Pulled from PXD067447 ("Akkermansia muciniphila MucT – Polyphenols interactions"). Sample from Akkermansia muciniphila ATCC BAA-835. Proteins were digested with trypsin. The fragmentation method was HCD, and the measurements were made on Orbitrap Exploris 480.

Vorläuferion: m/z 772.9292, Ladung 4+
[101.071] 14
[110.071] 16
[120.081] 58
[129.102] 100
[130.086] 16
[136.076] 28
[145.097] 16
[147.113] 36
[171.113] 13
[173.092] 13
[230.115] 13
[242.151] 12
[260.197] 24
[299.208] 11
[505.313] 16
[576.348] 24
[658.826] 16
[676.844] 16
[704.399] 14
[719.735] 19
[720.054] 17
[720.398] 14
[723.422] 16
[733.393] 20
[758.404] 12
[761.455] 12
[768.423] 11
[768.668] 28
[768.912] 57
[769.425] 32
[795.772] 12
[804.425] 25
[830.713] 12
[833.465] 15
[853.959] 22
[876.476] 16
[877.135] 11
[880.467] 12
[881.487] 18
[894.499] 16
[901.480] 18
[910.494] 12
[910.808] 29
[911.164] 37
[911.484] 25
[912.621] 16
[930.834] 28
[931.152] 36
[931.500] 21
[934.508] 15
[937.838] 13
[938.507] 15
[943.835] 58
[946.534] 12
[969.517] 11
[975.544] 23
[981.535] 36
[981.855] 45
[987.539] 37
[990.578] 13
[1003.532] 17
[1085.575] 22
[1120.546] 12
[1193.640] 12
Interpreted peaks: y1-H2O (129.102), b25+++ (943.835), parent-NH3++++ isotope (768.912), y26+++ (987.539), b26+++ (981.535), y1 (147.113), b24+++ (910.808), immonium Y (136.076), y24+++ (930.834), parent-NH3++++ (768.668), y2 (260.197), y19+++ (719.735), y1-NH3 (130.086), y23+++ (876.476), y22+++ (833.465), b6 (704.399), y21+++ (795.772), b15++ (880.467), parent-H2O++++ (768.423), b3 (299.208)
Best hit: KGIYELLDINDTLRDMITDRAPSVVLK - 90%
Elemental formula: C136H230N36O43S
Calculated monoisotopic mass: 3087.6638 Da
Explained intensity: 41%
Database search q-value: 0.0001
Source protein: Type II secretion system protein E (Amuc_1585, B2ULL8)
Protein's organism: Akkermansia muciniphila
Observed mass: 3087.688 Da
Order not fixed by the main ion series: G2-I3, L7-D8, I9-D15, M16-V24